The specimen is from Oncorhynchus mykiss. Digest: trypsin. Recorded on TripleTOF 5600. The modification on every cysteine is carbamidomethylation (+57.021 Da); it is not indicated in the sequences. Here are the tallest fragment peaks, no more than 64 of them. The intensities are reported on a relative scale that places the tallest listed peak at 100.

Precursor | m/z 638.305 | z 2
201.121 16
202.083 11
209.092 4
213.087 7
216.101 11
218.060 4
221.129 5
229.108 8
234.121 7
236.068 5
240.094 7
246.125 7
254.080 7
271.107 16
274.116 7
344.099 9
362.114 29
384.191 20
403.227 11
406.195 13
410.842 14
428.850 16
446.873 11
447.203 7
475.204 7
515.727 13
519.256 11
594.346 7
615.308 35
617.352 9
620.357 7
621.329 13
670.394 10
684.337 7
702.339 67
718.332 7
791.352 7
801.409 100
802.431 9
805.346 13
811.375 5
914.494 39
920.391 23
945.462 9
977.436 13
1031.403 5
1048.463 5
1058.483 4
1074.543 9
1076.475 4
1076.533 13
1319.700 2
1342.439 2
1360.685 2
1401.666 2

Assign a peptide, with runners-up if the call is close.
NSCIVSPDAGGAK (99%)

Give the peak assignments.
801.409 (y9), 702.339 (y8), 914.494 (y10), 615.308 (y7), 362.114 (b3), 201.121 (y2-NH3), 202.083 (b2), 403.227 (y5), 344.099 (b3-H2O), 1074.543 (y11), 475.204 (b4), 213.087 (int PD), 447.203 (a4), 684.337 (y8-H2O)